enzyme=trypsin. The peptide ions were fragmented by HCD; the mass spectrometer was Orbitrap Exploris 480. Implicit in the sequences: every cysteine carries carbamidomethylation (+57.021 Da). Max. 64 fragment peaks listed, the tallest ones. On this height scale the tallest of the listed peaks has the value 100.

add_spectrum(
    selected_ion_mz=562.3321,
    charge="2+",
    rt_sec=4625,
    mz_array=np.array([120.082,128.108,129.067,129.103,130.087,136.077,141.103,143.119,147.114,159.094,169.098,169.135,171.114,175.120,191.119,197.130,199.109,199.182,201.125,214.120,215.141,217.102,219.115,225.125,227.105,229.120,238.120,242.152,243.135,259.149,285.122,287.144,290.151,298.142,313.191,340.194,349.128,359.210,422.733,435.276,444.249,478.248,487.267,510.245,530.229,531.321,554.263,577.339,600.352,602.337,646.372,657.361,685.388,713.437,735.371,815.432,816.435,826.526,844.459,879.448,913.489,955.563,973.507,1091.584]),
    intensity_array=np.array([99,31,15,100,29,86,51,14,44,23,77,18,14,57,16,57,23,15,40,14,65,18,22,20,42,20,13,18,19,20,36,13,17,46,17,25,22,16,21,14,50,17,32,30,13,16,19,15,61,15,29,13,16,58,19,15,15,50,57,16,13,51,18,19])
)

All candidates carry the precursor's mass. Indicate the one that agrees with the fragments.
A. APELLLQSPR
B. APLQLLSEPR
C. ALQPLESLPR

A = APELLLQSPR.

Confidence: 0.99
Annotated peaks:
141.103,a2
169.098,b2
175.120,y1
298.142,b3
359.210,y3
487.267,y4
600.352,y5
713.437,y6
826.526,y7
955.563,y8
Likely co-fragmented peptide: FAAVAAAVAPSAAAAPAEK (3+), giving y1 147.114, b2 219.115, b3 290.151, y4 444.249, b7 602.337, y7 657.361, y9 815.432